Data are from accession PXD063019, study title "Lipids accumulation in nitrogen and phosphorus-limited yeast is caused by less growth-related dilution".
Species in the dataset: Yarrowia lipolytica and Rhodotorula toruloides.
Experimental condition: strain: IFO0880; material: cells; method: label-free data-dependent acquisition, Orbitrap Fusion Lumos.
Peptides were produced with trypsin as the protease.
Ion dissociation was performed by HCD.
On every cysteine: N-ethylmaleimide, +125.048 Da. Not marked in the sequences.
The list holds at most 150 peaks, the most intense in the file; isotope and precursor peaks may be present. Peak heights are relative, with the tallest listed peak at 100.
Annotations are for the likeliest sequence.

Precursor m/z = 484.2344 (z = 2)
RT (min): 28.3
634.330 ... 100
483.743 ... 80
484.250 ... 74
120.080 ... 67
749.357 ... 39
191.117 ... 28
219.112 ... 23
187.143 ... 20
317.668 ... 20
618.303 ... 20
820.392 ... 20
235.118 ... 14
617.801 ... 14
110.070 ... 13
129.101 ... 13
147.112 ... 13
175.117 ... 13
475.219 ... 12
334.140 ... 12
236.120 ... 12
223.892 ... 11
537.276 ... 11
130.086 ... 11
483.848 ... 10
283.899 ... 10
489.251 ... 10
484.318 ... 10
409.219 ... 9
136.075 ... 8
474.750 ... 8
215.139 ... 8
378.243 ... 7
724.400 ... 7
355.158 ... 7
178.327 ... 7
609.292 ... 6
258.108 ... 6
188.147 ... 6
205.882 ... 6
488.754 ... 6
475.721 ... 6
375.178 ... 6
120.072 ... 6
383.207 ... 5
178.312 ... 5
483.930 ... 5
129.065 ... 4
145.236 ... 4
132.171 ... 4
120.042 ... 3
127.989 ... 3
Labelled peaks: immonium F at 120.080 | immonium Y at 136.075 | y1 at 175.117 | a2 at 191.117 | b2 at 219.112 | y5++ at 317.668 | b3 at 334.140 | y6++ at 375.178 | y3 at 409.219 | y4 at 537.276 | y5 at 634.330 | y6 at 749.357 | y7 at 820.392
Leading candidate: FADPQYAR [almost certain]
Modifications: none; Chemical formula: C44H62N12O13; Calculated mass: 966.4559 Da; Bond coverage: 6 of 7; Precursor neutral mass: 966.454 Da; Residues the ladder does not order: Y6-A7